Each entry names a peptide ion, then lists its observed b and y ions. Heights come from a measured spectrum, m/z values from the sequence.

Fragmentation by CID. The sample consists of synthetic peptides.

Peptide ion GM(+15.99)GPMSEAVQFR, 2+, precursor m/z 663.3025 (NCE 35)
(205.064, 4) b2+
(262.086, 6) b3+
(322.187, 38) y2+
(359.138, 2) b4+
(375.201, 2) y6++
(450.246, 100) y3+
(484.237, 5) y8++
(490.179, 15) b5+
(532.763, 34) y9++
(549.314, 54) y4+
(561.274, 95) y10++
(577.211, 12) b6+
(620.352, 69) y5+
(706.253, 13) b7+
(749.394, 65) y6+
(777.291, 21) b8+
(836.426, 65) y7+
(876.359, 37) b9+
(967.467, 10) y8+
(1004.418, 23) b10+
(1064.519, 24) y9+
(1121.541, 66) y10+
(1151.486, 20) b11+

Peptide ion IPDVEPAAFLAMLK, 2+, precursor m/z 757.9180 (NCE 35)
(260.197, 4) y2+
(326.171, 5) b3+
(397.236, 6) y7++
(425.239, 15) b4+
(462.274, 4) y4+
(481.281, 3) y9++
(545.802, 3) y10++
(554.282, 26) b5+
(575.359, 7) y5+
(595.336, 2) y11++
(651.335, 6) b6+
(652.850, 9) y12++
(701.376, 66) y13++
(722.372, 19) b7+
(722.427, 19) y6+
(793.409, 11) b8+
(793.464, 11) y7+
(864.501, 6) y8+
(940.477, 10) b9+
(961.554, 100) y9+
(1053.562, 7) b10+
(1090.597, 28) y10+
(1124.599, 4) b11+
(1189.665, 9) y11+
(1255.639, 7) b12+
(1304.692, 12) y12+
(1368.723, 6) b13+
(1401.745, 3) y13+

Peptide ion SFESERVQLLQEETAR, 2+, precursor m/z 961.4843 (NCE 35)
(347.204, 12) y3+
(364.150, 1) b3+
(451.182, 1) b4+
(476.246, 19) y4+
(480.261, 1) y8++
(482.230, 1) b8++
(538.772, 1) b9++
(544.291, 2) y9++
(580.225, 2) b5+
(593.825, 1) y10++
(595.314, 1) b10++
(605.289, 9) y5+
(659.344, 1) b11++
(671.875, 67) y11++
(723.865, 2) b12++
(733.348, 16) y6+
(736.326, 19) b6+
(736.397, 19) y12++
(779.913, 100) y13++
(788.386, 2) b13++
(835.394, 10) b7+
(838.910, 2) b14++
(844.434, 8) y14++
(846.432, 29) y7+
(874.429, 2) b15++
(917.968, 7) y15++
(963.453, 4) b8+
(1076.537, 15) b9+
(1087.574, 32) y9+
(1186.643, 39) y10+
(1189.621, 31) b10+
(1317.680, 21) b11+
(1342.744, 1) y11+
(1446.722, 32) b12+
(1471.786, 1) y12+
(1558.818, 2) y13+
(1575.765, 28) b13+
(1676.813, 3) b14+
(1687.861, 1) y14+
(1747.850, 12) b15+

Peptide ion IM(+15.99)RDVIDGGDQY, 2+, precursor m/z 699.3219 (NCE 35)
(261.127, 2) b2+
(310.140, 11) y2+
(417.228, 4) b3+
(425.167, 3) y3+
(430.221, 3) b7++
(482.188, 2) y4+
(487.242, 1) b9++
(532.255, 5) b4+
(539.210, 20) y5+
(544.756, 31) b10++
(569.262, 1) y10++
(608.785, 85) b11++
(631.323, 33) b5+
(642.780, 3) y11++
(654.237, 50) y6+
(744.407, 100) b6+
(767.321, 22) y7+
(859.434, 48) b7+
(866.389, 2) y8+
(916.456, 11) b8+
(973.477, 11) b9+
(981.416, 3) y9+
(1088.504, 29) b10+
(1137.517, 7) y10+
(1216.563, 3) b11+
(1284.552, 1) y11+

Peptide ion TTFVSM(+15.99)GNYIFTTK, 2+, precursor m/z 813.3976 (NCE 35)
(248.160, 3) y2+
(349.208, 14) y3+
(350.171, 11) b3+
(449.239, 11) b4+
(472.248, 1) y8++
(496.277, 40) y4+
(536.271, 3) b5+
(545.766, 1) y9++
(589.282, 13) y10++
(609.361, 17) y5+
(638.816, 6) y11++
(683.307, 5) b6+
(712.350, 76) y12++
(740.328, 3) b7+
(762.874, 3) y13++
(772.424, 14) y6+
(854.371, 2) b8+
(886.467, 8) y7+
(943.488, 47) y8+
(1017.435, 8) b9+
(1090.524, 26) y9+
(1130.519, 15) b10+
(1177.556, 100) y10+
(1276.624, 22) y11+
(1277.587, 19) b11+
(1378.635, 4) b12+
(1423.693, 5) y12+
(1479.682, 2) b13+
(1524.740, 1) y13+

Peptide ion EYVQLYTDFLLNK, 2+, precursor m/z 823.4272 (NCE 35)
(261.156, 8) y2+
(293.113, 6) b2+
(374.240, 23) y3+
(375.213, 2) y6++
(392.182, 5) b3+
(425.737, 1) y7++
(487.324, 12) y4+
(507.269, 1) y8++
(520.240, 5) b4+
(563.811, 1) y9++
(627.840, 9) y10++
(633.324, 24) b5+
(634.392, 17) y5+
(677.374, 14) y11++
(749.419, 23) y6+
(758.906, 1) y12++
(796.388, 19) b6+
(850.467, 57) y7+
(897.435, 6) b7+
(1012.462, 6) b8+
(1013.530, 100) y8+
(1126.614, 46) y9+
(1159.531, 6) b9+
(1254.673, 39) y10+
(1272.615, 16) b10+
(1353.741, 9) y11+
(1385.699, 16) b11+
(1499.742, 4) b12+
(1516.805, 1) y12+

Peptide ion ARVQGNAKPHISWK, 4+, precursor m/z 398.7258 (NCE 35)
(114.576, 1) b2++
(147.113, 5) y1+
(167.100, 1) y2++
(210.616, 1) y3++
(224.127, 1) y5+++
(228.140, 20) b4++
(228.146, 20) b2+
(256.478, 3) y6+++
(256.651, 3) b5++
(267.158, 25) y4++
(299.176, 4) y7+++
(308.179, 1) b9+++
(322.855, 6) y8+++
(327.214, 12) b3+
(333.192, 6) y2+
(335.687, 6) y5++
(349.191, 8) b7++
(353.865, 22) b10+++
(360.870, 9) y9+++
(379.877, 23) y10+++
(384.214, 28) y6++
(391.560, 3) b11+++
(413.238, 2) b8++
(420.224, 52) y3+
(420.570, 52) b12+++
(422.563, 3) y11+++
(448.261, 18) y7++
(455.272, 22) b4+
(455.586, 22) y12+++
(461.764, 5) b9++
(483.780, 43) y8++
(507.620, 7) y13+++
(512.294, 14) b5+
(530.294, 100) b10++
(533.308, 28) y4+
(540.801, 37) y9++
(569.312, 53) y10++
(586.836, 6) b11++
(626.337, 4) b6+
(630.352, 4) b12++
(633.341, 1) y11++
(670.367, 2) y5+
(697.374, 4) b7+
(723.392, 1) b13++
(767.420, 24) y6+
(825.469, 1) b8+
(895.515, 1) y7+
(966.552, 1) y8+

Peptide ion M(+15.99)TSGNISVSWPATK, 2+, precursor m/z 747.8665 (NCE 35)
(248.160, 5) y2+
(249.090, 8) b2+
(319.198, 4) y3+
(336.122, 2) b3+
(393.144, 1) b4+
(416.250, 98) y4+
(438.235, 1) y8++
(507.187, 6) b5+
(580.309, 1) y11++
(602.330, 41) y5+
(620.271, 31) b6+
(623.825, 3) y12++
(674.349, 1) y13++
(689.362, 63) y6+
(707.303, 16) b7+
(788.430, 31) y7+
(806.371, 12) b8+
(875.462, 100) y8+
(893.403, 9) b9+
(988.546, 20) y9+
(1079.483, 24) b10+
(1102.589, 9) y10+
(1159.611, 20) y11+
(1176.535, 1) b11+
(1246.643, 26) y12+
(1247.573, 7) b12+
(1347.690, 1) y13+
(1348.620, 5) b13+